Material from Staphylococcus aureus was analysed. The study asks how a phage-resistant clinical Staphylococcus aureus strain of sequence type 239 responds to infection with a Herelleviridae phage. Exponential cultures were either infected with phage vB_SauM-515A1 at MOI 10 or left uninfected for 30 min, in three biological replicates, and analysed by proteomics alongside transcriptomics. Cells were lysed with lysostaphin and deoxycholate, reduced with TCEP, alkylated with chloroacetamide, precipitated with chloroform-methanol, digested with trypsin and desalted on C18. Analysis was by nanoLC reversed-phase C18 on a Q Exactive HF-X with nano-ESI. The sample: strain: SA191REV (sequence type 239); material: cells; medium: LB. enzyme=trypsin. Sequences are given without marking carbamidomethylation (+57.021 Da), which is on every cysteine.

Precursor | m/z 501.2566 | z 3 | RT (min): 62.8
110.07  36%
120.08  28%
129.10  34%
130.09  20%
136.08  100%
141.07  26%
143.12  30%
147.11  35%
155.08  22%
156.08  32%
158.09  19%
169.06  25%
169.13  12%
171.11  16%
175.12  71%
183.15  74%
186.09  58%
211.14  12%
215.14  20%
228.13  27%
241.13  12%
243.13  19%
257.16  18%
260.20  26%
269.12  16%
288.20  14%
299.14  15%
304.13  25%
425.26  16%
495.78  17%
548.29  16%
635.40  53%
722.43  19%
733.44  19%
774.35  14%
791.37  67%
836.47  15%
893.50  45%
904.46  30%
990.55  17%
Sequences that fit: {"ANYYPGNSPLHLR": "99%"}
Elemental formula: C68H100N20O19; Backbone bonds with an ion: 9 of 12; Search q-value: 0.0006; Order not fixed by the main ion series: A1-N2, P9-L10
Peak assignments:
* 110.07 = Imm-H
* 136.08 = Imm-Y
* 155.08 = internal-PG
* 158.09 = a2
* 169.06 = b2-NH3
* 175.12 = y1
* 183.15 = internal-PL-CO
* 186.09 = b2
* 211.14 = internal-PL
* 269.12 = internal-PGN
* 288.20 = y2
* 425.26 = y3
* 495.78 = y9++
* 635.40 = y5
* 722.43 = y6
* 836.47 = y7
* 893.50 = y8
* 990.55 = y9